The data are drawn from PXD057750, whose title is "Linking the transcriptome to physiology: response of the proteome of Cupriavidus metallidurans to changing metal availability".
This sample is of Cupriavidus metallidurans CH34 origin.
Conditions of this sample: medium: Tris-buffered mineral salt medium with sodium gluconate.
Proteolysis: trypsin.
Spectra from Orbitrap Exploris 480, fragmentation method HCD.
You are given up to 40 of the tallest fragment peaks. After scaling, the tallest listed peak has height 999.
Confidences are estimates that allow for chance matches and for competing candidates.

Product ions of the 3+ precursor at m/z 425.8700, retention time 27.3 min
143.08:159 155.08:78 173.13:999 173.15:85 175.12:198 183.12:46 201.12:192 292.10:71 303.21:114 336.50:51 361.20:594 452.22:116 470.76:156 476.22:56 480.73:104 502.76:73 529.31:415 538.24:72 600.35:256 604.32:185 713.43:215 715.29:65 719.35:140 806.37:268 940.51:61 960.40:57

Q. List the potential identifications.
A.
1. TVDGPSN[Deamidated]KDWR (very high)

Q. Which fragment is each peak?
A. 155.08 = int(GP) | 173.13 = a2 | 175.12 = y1 | 201.12 = b2 | 361.20 = y2 | 452.22 = y7 2+ | 480.73 = y8 2+ | 538.24 = y9 2+ | 604.32 = y4 | 719.35 = y5 | 806.37 = y6

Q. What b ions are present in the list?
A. b2.

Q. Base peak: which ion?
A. What appears at m/z 173.13 is a2, namely the first 2 residues (TV), charge 1+, minus CO.

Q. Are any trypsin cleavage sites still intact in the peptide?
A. Count: 1. Location: after K8.

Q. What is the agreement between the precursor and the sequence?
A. Error -0.8 ppm vs. calculated m/z 425.8703.